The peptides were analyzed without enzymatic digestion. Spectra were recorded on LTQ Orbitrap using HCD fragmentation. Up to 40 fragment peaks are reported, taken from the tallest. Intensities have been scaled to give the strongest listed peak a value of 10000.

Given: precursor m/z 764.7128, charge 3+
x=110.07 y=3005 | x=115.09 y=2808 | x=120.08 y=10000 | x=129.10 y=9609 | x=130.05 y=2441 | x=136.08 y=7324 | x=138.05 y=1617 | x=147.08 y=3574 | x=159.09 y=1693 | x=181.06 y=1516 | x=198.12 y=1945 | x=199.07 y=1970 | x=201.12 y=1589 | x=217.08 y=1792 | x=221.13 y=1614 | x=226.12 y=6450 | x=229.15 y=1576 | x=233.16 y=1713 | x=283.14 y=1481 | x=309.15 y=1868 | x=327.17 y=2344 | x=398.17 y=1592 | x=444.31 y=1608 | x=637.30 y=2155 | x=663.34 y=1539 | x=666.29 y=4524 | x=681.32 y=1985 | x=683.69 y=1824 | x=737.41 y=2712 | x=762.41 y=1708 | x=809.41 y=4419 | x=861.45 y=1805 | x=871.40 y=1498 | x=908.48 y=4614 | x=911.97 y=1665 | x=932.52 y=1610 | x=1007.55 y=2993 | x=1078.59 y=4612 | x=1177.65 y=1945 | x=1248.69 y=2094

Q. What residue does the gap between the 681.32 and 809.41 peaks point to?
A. The step is 128.09; lysine (K) has residue mass 128.09 and matches it.

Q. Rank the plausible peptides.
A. EDPQTFYYAVAVVKKDSGFQ, 99%

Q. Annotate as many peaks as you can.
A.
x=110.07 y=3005 ? | x=115.09 y=2808 ? | x=120.08 y=10000 Imm-F | x=129.10 y=9609 ? | x=130.05 y=2441 y1-NH3+ | x=136.08 y=7324 Imm-Y | x=138.05 y=1617 ? | x=147.08 y=3574 y1+ | x=159.09 y=1693 ? | x=181.06 y=1516 ? | x=198.12 y=1945 internal PQ-CO | x=199.07 y=1970 ? | x=201.12 y=1589 ? | x=217.08 y=1792 a2+ | x=221.13 y=1614 ? | x=226.12 y=6450 internal PQ | x=229.15 y=1576 ? | x=233.16 y=1713 ? | x=283.14 y=1481 ? | x=309.15 y=1868 internal PQT-H2O | x=327.17 y=2344 internal PQT | x=398.17 y=1592 internal YYA | x=444.31 y=1608 ? | x=637.30 y=2155 internal PQTFY | x=663.34 y=1539 ? | x=666.29 y=4524 ? | x=681.32 y=1985 y6+ | x=683.69 y=1824 ? | x=737.41 y=2712 ? | x=762.41 y=1708 ? | x=809.41 y=4419 y7+ | x=861.45 y=1805 y15++ | x=871.40 y=1498 ? | x=908.48 y=4614 y8+ | x=911.97 y=1665 y16++ | x=932.52 y=1610 ? | x=1007.55 y=2993 y9+ | x=1078.59 y=4612 y10+ | x=1177.65 y=1945 y11+ | x=1248.69 y=2094 y12+

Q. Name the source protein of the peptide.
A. Serotransferrin (TF, P02787), residues 108 to 127.

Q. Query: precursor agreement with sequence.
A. The error is +2.4 ppm relative to the theoretical m/z of 764.7109.

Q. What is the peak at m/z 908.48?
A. That peak, m/z 908.48, is y8+: the last 8 residues (VKKDSGFQ), charge 1+.

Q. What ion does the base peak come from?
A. The m/z 120.08 peak is Imm-F, meaning the immonium ion of phenylalanine.